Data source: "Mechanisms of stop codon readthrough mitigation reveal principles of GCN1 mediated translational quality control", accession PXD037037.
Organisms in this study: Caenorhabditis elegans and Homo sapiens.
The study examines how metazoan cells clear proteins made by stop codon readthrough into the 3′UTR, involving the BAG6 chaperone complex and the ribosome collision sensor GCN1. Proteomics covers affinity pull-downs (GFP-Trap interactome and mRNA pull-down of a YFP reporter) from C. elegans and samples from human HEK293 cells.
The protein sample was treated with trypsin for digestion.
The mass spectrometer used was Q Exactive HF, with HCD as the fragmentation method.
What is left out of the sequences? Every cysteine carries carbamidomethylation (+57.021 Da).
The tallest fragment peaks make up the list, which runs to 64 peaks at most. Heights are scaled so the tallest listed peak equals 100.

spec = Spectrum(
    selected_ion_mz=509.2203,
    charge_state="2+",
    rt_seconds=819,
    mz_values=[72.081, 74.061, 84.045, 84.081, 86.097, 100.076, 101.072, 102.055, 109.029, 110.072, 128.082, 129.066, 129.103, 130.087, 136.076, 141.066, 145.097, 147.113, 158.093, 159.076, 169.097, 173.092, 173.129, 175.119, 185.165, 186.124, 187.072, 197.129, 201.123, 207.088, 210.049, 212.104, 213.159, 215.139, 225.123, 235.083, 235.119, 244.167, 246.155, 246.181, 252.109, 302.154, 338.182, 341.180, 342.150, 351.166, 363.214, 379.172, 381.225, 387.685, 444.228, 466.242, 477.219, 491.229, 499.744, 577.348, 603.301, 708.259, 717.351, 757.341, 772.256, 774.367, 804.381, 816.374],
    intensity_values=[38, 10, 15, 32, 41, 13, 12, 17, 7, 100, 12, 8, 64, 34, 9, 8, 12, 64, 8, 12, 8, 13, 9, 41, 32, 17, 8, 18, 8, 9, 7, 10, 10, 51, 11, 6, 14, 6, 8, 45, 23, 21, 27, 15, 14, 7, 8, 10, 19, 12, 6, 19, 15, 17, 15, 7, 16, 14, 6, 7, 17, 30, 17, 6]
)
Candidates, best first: {"HNM(+15.99)EEDVK": "90%"}
Mods: oxidation on M3
Formula: C40H64N12O17S
Share of listed intensity explained: 41%
Observed mass: 1016.426 Da
Stretches of unproven order: H1-N2, M3-D6
Annotation: 72.08 = Imm-V, 84.05 = Imm-E-H2O, 84.08 = Imm-K-NH3, 102.06 = Imm-E, 110.07 = Imm-H, 129.10 = y1-H2O, 130.09 = y1-NH3, 147.11 = y1, 235.08 = b2-NH3, 246.18 = y2, 252.11 = b2, 477.22 = p-CH4SO++, 708.26 = b6-CH4SO, 772.26 = b6, 816.37 = y7-CH4SO